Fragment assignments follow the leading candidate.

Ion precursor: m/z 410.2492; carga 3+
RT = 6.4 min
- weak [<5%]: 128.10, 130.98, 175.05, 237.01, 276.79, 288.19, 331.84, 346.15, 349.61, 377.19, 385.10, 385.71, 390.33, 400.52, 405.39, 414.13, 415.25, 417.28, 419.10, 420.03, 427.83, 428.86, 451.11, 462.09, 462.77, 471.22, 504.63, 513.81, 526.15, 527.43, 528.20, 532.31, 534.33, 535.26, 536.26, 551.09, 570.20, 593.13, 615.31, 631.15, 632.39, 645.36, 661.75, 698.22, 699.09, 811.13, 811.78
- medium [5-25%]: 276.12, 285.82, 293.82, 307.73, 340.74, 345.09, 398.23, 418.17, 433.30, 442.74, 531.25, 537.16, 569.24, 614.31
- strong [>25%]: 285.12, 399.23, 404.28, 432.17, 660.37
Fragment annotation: 175.05 y1, 345.09 y3, 432.17 y4, 569.24 y5, 285.12 y5^2+, 698.22 y6, 349.61 y6^2+, 418.17 b1, 531.25 b2, 660.37 b3, 399.23 b4^2+, 442.74 b5^2+, 471.22 b6^2+, 276.12 y5-18^2+, 340.74 y6-18^2+, 404.28 precursor-18^3+, 419.10 b1 isotope, 433.30 y4 isotope, 532.31 b2 isotope, 570.20 y5 isotope, 699.09 y6 isotope
Best match: [+304.2054]-ILEHSGIR, probability 0.99
Modified residues: an iTRAQ 8-plex tag on the N-terminus
Elemental formula: C47[13C]7H93N16[15N]O15
Calculated monoisotopic mass: 1227.7242 Da
Taxon: Saccharomyces cerevisiae
Termini: one end was not made by the enzyme
Residues the ladder does not order: none

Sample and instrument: In terms of species, the sample is from Saccharomyces cerevisiae. Protein digestion was performed with trypsin. Which fragmentation method? CID. Fragment masses are of low resolution, good to about 0.5 m/z.